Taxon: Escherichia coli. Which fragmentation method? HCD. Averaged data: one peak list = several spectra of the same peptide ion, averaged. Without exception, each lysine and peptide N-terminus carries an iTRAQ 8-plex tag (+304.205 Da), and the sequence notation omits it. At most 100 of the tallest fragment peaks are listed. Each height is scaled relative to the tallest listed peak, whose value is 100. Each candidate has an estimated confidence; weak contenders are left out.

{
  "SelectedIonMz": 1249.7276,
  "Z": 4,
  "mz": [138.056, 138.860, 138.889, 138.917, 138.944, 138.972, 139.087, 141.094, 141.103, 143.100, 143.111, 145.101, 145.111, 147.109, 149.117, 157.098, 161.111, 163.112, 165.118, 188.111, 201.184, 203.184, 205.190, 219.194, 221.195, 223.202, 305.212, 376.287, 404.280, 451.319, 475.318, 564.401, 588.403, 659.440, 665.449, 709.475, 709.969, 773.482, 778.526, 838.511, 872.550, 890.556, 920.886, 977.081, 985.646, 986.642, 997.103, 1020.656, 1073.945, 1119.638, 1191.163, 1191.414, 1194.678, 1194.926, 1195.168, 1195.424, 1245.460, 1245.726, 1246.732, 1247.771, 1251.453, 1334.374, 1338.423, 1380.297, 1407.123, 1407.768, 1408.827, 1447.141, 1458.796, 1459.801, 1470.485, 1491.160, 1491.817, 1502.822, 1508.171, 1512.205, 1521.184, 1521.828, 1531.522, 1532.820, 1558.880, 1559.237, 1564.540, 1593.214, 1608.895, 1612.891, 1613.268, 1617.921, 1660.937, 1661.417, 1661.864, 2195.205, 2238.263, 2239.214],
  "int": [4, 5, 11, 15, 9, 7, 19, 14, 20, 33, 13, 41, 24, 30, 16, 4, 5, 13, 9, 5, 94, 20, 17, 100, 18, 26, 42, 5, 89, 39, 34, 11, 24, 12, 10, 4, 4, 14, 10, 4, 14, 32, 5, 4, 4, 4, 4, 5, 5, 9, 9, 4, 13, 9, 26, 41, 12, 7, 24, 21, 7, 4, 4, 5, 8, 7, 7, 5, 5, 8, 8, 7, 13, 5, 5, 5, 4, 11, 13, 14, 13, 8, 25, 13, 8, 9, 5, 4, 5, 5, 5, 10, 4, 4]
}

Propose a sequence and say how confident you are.
VAIANVLKEEGFIEDFKVEGDTKPELELTLK (prob. 0.99)

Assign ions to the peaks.
tag ion = 305.212; a1 = 376.287; b1 = 404.280; y1 = 451.319; b2 = 475.318; y2 = 564.401; b3 = 588.403; b4 = 659.440; y3 = 665.449; b8^2 = 709.475; b8^2 iso1 = 709.969; b5 = 773.482; y4 = 778.526; b10^2 = 838.511; b6 = 872.550; y10^2 = 890.556; b7 = 985.646; b7 iso1 = 986.642; b13^2 = 997.103; y6 = 1020.656; precursor-NH3^4 = 1245.460; precursor-NH3^4 iso1 = 1245.726; b17^2 = 1408.827; y30^3 = 1531.522; y19^2 = 1558.880; b21^2 = 1608.895; y21^2 = 1660.937; y21^2 iso1 = 1661.417